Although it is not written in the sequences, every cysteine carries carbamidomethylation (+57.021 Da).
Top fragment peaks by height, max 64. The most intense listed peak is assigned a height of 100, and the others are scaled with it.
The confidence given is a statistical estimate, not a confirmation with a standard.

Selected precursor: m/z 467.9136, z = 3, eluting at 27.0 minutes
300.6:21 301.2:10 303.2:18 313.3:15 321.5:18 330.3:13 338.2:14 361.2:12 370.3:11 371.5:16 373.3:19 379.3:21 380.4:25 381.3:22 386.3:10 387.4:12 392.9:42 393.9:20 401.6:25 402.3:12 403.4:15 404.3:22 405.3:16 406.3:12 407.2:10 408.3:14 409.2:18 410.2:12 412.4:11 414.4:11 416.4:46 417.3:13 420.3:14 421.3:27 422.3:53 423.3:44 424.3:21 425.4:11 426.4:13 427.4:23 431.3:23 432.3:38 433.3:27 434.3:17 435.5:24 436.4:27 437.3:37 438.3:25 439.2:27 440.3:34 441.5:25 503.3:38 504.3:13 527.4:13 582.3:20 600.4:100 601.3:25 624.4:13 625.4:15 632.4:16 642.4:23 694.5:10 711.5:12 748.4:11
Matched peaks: y2 at 303.2; y3 at 416.4; y4 at 503.3; y5 at 600.4; b4 at 527.4; b5 at 642.4; b6-H2O(2+) at 392.9; a3 at 370.3; y3 M+1 at 417.3; y4 M+1 at 504.3; y5 M+1 at 601.3
Best candidate: KRLEDCPSLQR
Match confidence: secure, 99%
Chemical formula: C57H100N20O19S
Intensity explained: 25%
Taxon: Trypanosoma cruzi

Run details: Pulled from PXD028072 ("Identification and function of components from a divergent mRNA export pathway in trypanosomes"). The sample comes from Trypanosoma cruzi Dm28c. Sample conditions: strain: Dm28c; genotype: wild type. The enzyme used for digestion was trypsin. The instrument in this experiment was LTQ Orbitrap XL ETD. The fragment scans are low resolution (about ±0.5 m/z).